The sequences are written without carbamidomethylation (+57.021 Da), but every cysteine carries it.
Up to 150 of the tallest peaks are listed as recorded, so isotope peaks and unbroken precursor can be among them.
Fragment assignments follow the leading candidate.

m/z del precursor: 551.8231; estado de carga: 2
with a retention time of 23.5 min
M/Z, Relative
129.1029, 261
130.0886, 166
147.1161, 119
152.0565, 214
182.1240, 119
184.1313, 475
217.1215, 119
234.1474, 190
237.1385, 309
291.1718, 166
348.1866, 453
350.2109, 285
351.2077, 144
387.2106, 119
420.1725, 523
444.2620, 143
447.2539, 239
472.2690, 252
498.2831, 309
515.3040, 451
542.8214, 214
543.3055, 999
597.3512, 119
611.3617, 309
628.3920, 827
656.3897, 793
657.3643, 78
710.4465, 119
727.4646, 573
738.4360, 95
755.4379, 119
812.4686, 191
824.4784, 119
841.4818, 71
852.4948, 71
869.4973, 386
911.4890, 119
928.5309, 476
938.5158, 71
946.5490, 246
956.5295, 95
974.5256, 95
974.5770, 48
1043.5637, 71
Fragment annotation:
- 129.1029: y1-18
- 130.0886: y1-17
- 147.1161: y1
- 217.1215: y2-17
- 234.1474: y2
- 237.1385: b2-17
- 291.1718: y3
- 348.1866: y4
- 447.2539: y5
- 472.2690: b4
- 542.8214: precursor-18^2
- 543.3055: b5
- 628.3920: a6
- 656.3897: b6
- 738.4360: b7-17
- 812.4686: b8
- 869.4973: b9
- 928.5309: y10-18
- 938.5158: b10-18
- 946.5490: y10
- 956.5295: b10
Best candidate: RPFAAIVGGSK
Confidence: confident, 99%
Alternatives: -
Modifications: none
Calculated monoisotopic mass: 1101.6295 Da
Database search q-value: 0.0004
Order not fixed by the main ion series: P2-A4

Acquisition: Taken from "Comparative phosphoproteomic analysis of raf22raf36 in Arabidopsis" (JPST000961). The biological source of the sample is Arabidopsis thaliana. The sample was digested using trypsin. The experiment used TripleTOF 5600 as its mass spectrometer.